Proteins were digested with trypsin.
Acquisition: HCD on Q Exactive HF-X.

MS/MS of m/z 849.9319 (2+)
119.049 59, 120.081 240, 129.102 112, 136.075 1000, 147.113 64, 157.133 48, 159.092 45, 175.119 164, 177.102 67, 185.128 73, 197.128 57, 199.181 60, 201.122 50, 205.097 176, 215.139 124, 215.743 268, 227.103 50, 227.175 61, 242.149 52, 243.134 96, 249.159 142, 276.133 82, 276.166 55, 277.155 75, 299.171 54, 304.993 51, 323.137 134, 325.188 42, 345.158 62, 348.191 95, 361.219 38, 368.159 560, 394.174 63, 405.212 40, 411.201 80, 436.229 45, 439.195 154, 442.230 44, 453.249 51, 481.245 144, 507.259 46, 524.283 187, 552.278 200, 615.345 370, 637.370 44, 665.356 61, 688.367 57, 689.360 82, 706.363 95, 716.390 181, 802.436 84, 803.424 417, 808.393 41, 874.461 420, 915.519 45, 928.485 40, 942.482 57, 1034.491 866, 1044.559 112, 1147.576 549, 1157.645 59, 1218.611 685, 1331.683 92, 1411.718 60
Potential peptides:
1. GFYIALC[Carbamidomethyl]ASTPQ[Deamidated]ITR: 0.95
Formula: C76H119N19O23S
Calculated mass: 1697.8447 Da
Error: +2.7 ppm
Labelled peaks:
119.049 59 = ?, 120.081 240 = F immonium, 129.102 112 = ?, 136.075 1000 = Y immonium, 147.113 64 = ?, 157.133 48 = int(IA-28), 159.092 45 = ?, 175.119 164 = y1, 177.102 67 = a2, 185.128 73 = int(IA), 197.128 57 = int(IT-18), 199.181 60 = ?, 201.122 50 = ?, 205.097 176 = b2, 215.139 124 = int(IT), 215.743 268 = ?, 227.103 50 = int(PQ[Deamidated]), 227.175 61 = ?, 242.149 52 = ?, 243.134 96 = int(Q[Deamidated]I), 249.159 142 = int(YI-28), 276.133 82 = ?, 276.166 55 = y2, 277.155 75 = int(YI), 299.171 54 = ?, 304.993 51 = ?, 323.137 134 = ?, 325.188 42 = ?, 345.158 62 = int(ALC[Carbamidomethyl]), 348.191 95 = int(YIA), 361.219 38 = ?, 368.159 560 = b3, 394.174 63 = ?, 405.212 40 = ?, 411.201 80 = ?, 436.229 45 = ?, 439.195 154 = ?, 442.230 44 = ?, 453.249 51 = a4, 481.245 144 = b4, 507.259 46 = ?, 524.283 187 = a5, 552.278 200 = b5, 615.345 370 = y5, 637.370 44 = ?, 665.356 61 = ?, 688.367 57 = ?, 689.360 82 = ?, 706.363 95 = ?, 716.390 181 = y6, 802.436 84 = ?, 803.424 417 = y7, 808.393 41 = ?, 874.461 420 = y8, 915.519 45 = ?, 928.485 40 = ?, 942.482 57 = ?, 1034.491 866 = y9, 1044.559 112 = ?, 1147.576 549 = y10, 1157.645 59 = ?, 1218.611 685 = y11, 1331.683 92 = y12, 1411.718 60 = ?